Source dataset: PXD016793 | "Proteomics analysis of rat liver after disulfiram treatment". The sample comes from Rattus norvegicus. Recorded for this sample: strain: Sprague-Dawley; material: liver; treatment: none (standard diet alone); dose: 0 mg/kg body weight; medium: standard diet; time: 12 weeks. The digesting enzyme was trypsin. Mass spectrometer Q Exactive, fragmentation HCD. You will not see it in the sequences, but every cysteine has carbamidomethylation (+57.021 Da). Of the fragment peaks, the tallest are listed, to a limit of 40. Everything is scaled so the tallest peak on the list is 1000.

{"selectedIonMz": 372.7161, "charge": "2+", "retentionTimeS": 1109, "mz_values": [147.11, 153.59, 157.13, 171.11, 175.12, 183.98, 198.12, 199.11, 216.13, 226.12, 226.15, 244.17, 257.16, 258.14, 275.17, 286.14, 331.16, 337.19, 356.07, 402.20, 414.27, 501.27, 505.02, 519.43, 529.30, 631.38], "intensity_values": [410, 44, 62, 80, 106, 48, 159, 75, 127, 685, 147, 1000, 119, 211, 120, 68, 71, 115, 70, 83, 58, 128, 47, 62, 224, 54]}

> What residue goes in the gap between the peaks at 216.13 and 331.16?
Difference 115.03, in line with aspartate (D) (residue mass 115.03).

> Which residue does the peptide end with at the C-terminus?
K = lysine.

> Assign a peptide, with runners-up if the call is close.
SKDAVPK (confident, 99%)

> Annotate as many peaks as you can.
147.11 = y1; 171.11 = int(AV); 198.12 = b2-H2O; 199.11 = b2-NH3; 216.13 = b2; 226.15 = y2-H2O; 244.17 = y2; 286.14 = int(DAV); 331.16 = b3; 402.20 = b4; 414.27 = y4; 501.27 = b5; 529.30 = y5

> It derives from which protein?
Alcohol dehydrogenase 1 (Adh1, P06757), residues 326 to 332; the same sequence is also encoded elsewhere (other genes: 2).

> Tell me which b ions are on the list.
b2, b3, b4 and b5.

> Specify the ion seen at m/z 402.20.
The peak at m/z 402.20 is assigned to b4, which represents the first 4 residues (SKDA), charge 1+.